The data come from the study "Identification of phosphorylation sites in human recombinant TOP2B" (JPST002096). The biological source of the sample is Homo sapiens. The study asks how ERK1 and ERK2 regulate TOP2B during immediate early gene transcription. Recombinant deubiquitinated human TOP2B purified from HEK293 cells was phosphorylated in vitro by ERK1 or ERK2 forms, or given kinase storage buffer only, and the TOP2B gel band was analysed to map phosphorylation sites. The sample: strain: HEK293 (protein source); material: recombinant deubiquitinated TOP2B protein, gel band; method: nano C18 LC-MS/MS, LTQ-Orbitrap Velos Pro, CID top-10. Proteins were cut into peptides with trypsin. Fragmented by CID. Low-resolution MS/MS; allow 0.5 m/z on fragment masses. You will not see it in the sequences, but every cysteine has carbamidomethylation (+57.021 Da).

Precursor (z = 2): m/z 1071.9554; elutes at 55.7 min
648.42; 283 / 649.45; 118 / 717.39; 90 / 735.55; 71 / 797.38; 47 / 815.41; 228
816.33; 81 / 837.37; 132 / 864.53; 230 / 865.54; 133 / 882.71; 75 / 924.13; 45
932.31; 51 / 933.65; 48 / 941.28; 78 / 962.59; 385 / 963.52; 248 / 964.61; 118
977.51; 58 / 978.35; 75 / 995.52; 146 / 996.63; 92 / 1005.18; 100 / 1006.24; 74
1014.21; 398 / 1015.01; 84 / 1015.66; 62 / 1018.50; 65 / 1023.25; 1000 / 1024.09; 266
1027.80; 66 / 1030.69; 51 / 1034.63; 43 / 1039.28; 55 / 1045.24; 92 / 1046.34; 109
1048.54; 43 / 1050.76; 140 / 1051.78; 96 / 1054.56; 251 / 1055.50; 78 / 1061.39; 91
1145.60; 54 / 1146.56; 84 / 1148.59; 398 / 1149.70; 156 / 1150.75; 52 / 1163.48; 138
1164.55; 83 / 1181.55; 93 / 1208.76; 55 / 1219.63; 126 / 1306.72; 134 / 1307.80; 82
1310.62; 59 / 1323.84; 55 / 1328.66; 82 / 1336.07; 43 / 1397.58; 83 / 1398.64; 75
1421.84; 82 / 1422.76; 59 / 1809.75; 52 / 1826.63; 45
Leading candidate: FDSNEEDSASVFS[+79.9663]PSFGLK
Certainty: 80%
Runners-up: FDSNEEDSASVFSPS[+79.9663]FGLK (confidence 15%)
The site of the modification is ambiguous.
From protein: DNA topoisomerase 2-beta (TOP2B, Q02880)
Location: 1464-1482
Measured neutral mass: 2141.896 Da
Matched peaks, assuming the first: 648.42 (y6+); 649.45 (y6+ iso1); 717.39 (y7-H3PO4+); 797.38 (y7-H2O+); 815.41 (y7+); 816.33 (y7+ iso1); 837.37 (b7+); 864.53 (y8-H3PO4+); 865.54 (y8-H3PO4+ iso1); 962.59 (y8+); 977.51 (b9-H2O+); 978.35 (b9-NH3+); 995.52 (b9+); 996.63 (b9+ iso1); 1023.25 (p-H3PO4++); 1050.76 (y10-H3PO4+); 1051.78 (y10-H3PO4+ iso1); 1148.59 (y10+); 1149.70 (y10+ iso1); 1163.48 (b11-H2O+); 1181.55 (b11+); 1208.76 (y12-H3PO4+); 1219.63 (y11+); 1306.72 (y12+); 1307.80 (y12+ iso1); 1310.62 (b12-H2O+); 1323.84 (y13-H3PO4+); 1328.66 (b12+); 1397.58 (b13-H3PO4+); 1398.64 (b13-H3PO4+ iso1); 1421.84 (y13+); 1422.76 (y13+ iso1); 1809.75 (b16-NH3+); 1826.63 (b16+)